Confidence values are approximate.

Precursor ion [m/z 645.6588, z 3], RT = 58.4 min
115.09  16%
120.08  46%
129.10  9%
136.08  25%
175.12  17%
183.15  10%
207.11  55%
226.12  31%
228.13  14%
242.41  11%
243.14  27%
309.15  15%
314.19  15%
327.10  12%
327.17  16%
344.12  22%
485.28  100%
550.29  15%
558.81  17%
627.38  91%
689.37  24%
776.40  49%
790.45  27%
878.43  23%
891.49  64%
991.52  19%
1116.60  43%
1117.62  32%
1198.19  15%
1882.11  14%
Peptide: SFNNDLQPQTYPEILR
P(correct): 90%
Alternative assignments: nothing close
Mods: none; Molecular formula: C86H131N23O28; Monoisotopic mass: 1933.9534 Da; Precursor mass error: +0.6 ppm; Intensity explained: 55%; Backbone bonds with an ion: 5 of 15; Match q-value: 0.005
What each peak is: [(175.12, "y1 +R"), (627.38, "y5"), (314.19, "y5 2+"), (790.45, "y6 +Y"), (891.49, "y7 +T"), (1116.60, "y9 +PQ"), (558.81, "y9 2+"), (550.29, "y9-NH3 2+"), (207.11, "a2"), (226.12, "int(QP)"), (327.17, "int(PQT)"), (344.12, "int(NND)"), (120.08, "Imm-F"), (136.08, "Imm-Y")]

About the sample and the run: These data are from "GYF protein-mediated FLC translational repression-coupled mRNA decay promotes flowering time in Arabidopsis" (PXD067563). The sample originates from Arabidopsis thaliana. Conditions of this sample: material: seedlings; time: 1 week old; genotype: wild type; treatment: GFP-Trap pull-down; extract: GFP-Trap immunoprecipitate, on-bead digest. The digestion used trypsin. Mass spectrometer Orbitrap Eclipse, fragmentation HCD.